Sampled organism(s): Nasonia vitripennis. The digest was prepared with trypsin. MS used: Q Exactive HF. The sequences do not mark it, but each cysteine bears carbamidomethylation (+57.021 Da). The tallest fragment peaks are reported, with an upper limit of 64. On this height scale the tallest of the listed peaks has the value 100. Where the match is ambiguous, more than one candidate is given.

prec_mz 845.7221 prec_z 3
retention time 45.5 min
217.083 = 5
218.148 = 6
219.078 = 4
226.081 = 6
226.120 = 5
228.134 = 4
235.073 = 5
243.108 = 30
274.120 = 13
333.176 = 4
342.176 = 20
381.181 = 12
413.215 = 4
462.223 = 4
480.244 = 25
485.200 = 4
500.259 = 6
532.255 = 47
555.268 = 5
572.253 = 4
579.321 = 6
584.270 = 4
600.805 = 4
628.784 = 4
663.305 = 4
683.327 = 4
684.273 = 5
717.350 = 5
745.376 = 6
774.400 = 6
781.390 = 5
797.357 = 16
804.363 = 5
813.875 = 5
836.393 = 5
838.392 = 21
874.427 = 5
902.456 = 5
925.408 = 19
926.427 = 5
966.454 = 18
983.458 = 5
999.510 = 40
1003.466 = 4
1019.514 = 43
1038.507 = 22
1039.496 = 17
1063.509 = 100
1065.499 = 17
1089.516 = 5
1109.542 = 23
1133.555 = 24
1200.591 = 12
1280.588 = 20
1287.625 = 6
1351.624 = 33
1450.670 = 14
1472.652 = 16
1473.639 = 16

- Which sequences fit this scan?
  1. LCSGEHIGALAM[Oxidation]SEPGAGSDVVSM[Oxidation]K | 0.99

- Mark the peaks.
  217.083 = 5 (SE internal)
218.148 = 6 (unknown)
219.078 = 4 (AM[Oxidation] internal)
226.081 = 6 (unknown)
226.120 = 5 (unknown)
228.134 = 4 (unknown)
235.073 = 5 (M[Oxidation]S internal)
243.108 = 30 (unknown)
274.120 = 13 (b2)
333.176 = 4 (unknown)
342.176 = 20 (unknown)
381.181 = 12 (y3)
413.215 = 4 (unknown)
462.223 = 4 (unknown)
480.244 = 25 (y4)
485.200 = 4 (PGAGSD internal)
500.259 = 6 (y11-CH4SO++)
532.255 = 47 (y11++)
555.268 = 5 (b11++)
572.253 = 4 (unknown)
579.321 = 6 (y5)
584.270 = 4 (unknown)
600.805 = 4 (unknown)
628.784 = 4 (b12++)
663.305 = 4 (b13-H2O++)
683.327 = 4 (unknown)
684.273 = 5 (b6)
717.350 = 5 (unknown)
745.376 = 6 (unknown)
774.400 = 6 (y8-CH4SO)
781.390 = 5 (y7)
797.357 = 16 (b7)
804.363 = 5 (unknown)
813.875 = 5 (b16++)
836.393 = 5 (unknown)
838.392 = 21 (y8)
874.427 = 5 (unknown)
902.456 = 5 (y10-CH4SO)
925.408 = 19 (b9)
926.427 = 5 (y19++)
966.454 = 18 (y10)
983.458 = 5 (unknown)
999.510 = 40 (y11-CH4SO)
1003.466 = 4 (unknown)
1019.514 = 43 (unknown)
1038.507 = 22 (b10)
1039.496 = 17 (unknown)
1063.509 = 100 (y11)
1065.499 = 17 (unknown)
1089.516 = 5 (unknown)
1109.542 = 23 (b11)
1133.555 = 24 (unknown)
1200.591 = 12 (unknown)
1280.588 = 20 (unknown)
1287.625 = 6 (unknown)
1351.624 = 33 (unknown)
1450.670 = 14 (unknown)
1472.652 = 16 (b14)
1473.639 = 16 (unknown)

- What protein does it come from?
  Isovaleryl-CoA dehydrogenase, mitochondrial (100123480, A0A7M7GC17), residues 153 to 177.

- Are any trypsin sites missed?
  No site was missed.

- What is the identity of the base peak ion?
  That's y11 at m/z 1063.509, in other words the last 11 residues (PGAGSDVVSMK), charge 1+.

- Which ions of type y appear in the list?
  y3, y4, y5, y7, y8, y10, y11 and y19.